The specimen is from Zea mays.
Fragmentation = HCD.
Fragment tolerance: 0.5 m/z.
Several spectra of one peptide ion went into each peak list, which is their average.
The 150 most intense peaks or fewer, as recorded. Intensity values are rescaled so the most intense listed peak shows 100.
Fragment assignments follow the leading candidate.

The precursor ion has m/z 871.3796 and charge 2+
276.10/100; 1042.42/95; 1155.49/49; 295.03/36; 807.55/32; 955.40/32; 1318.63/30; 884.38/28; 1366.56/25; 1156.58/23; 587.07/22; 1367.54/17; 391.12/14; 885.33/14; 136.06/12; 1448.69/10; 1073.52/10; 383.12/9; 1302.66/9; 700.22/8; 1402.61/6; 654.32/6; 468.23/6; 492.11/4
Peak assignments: y2 +TR = 276.10, y3 +D = 391.12, y7 = 884.38, y8 +A = 955.40, y9 +S = 1042.42, y10 +L = 1155.49, y11 +Y = 1318.63, b2 +M[+15.9949]M[+15.9949] = 295.03, b4 +EY = 587.07, b5 +L = 700.22, imm Y = 136.06, y7 13C = 885.33, y10 13C = 1156.58
Possible sequences:
* M[+15.9949]M[+15.9949]EYLSALNHEDTR (0.99)
Modified residues: oxidation on M1 and oxidation on M2; Calculated mass: 1740.7447 Da; Explained intensity: 78%; Backbone bonds with an ion: 8 of 13